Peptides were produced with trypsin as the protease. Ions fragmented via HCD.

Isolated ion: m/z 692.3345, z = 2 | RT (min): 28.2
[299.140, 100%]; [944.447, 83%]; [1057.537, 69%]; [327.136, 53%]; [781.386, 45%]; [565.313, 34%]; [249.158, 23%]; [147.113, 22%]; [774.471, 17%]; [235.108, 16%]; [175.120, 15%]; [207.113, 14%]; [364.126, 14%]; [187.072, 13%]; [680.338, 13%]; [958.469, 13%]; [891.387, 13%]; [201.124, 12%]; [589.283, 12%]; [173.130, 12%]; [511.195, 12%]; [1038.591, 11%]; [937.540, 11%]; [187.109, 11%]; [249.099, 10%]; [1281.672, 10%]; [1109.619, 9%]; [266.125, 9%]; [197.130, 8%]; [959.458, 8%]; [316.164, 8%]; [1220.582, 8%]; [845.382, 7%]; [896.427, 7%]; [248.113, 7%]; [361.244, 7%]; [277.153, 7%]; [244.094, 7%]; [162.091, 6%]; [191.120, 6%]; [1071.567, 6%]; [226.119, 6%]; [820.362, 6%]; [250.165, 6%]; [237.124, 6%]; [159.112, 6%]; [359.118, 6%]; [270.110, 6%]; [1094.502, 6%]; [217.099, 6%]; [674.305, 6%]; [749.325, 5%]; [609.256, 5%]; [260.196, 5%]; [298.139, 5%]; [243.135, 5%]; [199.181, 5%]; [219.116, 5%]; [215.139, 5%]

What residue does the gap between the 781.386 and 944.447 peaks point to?
The spacing comes out at 163.061. That corresponds to tyrosine (Y), residue mass 163.063.

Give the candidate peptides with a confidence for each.
1. YYIYTDYAGVR: 99%

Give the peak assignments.
299.14 = a2, 944.45 = y8, 1057.54 = y9, 327.14 = b2, 781.39 = y7, 565.31 = y5, 235.11 = internal-YA, 175.12 = y1, 207.11 = internal-YA-CO, 680.34 = y6
Probably mixed in: IAYHSDTGLLIAAC[Carbamidomethyl]PSEEK (3+, m/z 692.34): 147.11 = y1, 589.28 = y5, 845.38 = b8, 891.39 = y8, 958.47 = b9